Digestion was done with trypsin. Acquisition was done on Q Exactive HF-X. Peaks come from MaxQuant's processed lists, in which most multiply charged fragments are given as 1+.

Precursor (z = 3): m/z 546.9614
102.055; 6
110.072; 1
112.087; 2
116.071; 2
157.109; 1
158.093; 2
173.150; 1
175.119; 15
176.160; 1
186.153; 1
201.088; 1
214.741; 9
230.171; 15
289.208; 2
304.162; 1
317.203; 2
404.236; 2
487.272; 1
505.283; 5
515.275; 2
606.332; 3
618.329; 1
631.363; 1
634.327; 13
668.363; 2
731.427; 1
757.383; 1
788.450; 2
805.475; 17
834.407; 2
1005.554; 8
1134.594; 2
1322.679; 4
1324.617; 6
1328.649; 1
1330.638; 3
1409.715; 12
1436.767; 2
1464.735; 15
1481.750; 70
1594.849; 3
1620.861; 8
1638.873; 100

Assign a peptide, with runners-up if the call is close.
[TMT6plex]-SSTEAEGSK[TMT6plex]ER
Est. probability: 99%

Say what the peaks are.
102.055	E immonium
112.087	R-NH3 immonium
157.109	y1-H2O
158.093	y1-NH3
175.119	y1
230.171	cleaved tag
289.208	a1
304.162	y2
317.203	b1
404.236	b2
487.272	b3-H2O
505.283	b3
606.332	a4
618.329	y9^2
631.363	int EGSK[TMT6plex]
634.327	b4
668.363	b9^2
731.427	y4-NH3
788.450	y5-NH3
805.475	y5
834.407	b6
1005.554	y7
1134.594	y8
1322.679	y10
1638.873	parent

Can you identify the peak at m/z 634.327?
m/z: 634.327 | Ion: b4 | Description: the first 4 residues (SSTE), charge 1+

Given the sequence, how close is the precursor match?
A theoretical m/z of 546.9615 puts the error at -0.2 ppm.